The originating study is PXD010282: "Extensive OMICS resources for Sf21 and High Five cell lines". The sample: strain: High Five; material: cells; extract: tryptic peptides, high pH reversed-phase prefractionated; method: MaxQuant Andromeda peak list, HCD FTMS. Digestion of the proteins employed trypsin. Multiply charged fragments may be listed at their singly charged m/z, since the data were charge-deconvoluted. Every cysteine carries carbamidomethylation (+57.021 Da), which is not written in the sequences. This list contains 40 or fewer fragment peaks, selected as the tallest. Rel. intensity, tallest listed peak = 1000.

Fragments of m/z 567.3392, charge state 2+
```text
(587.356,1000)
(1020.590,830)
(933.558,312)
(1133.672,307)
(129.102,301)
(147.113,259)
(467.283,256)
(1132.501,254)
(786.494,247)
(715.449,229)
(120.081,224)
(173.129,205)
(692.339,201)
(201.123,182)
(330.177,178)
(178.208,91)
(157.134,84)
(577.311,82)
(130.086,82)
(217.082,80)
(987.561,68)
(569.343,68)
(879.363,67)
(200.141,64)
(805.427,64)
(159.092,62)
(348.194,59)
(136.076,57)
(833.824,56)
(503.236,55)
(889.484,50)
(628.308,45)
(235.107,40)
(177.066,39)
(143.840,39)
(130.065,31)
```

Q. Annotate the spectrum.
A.
imm. F 120.081
y_1-18 129.102
y_1-17 130.086
y_1 147.113
a_2 173.129
AK internal 200.141
b_2 201.123
SF internal 235.107
b_3-18 330.177
b_3 348.194
y_8^2 467.283
y_5 587.356
y_6 715.449
y_7 786.494
y_8 933.558
b_9 987.561
y_9 1020.590
p 1133.672

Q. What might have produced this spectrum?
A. ISFAKPPFVK (99%)

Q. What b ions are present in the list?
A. b2, b3 and b9.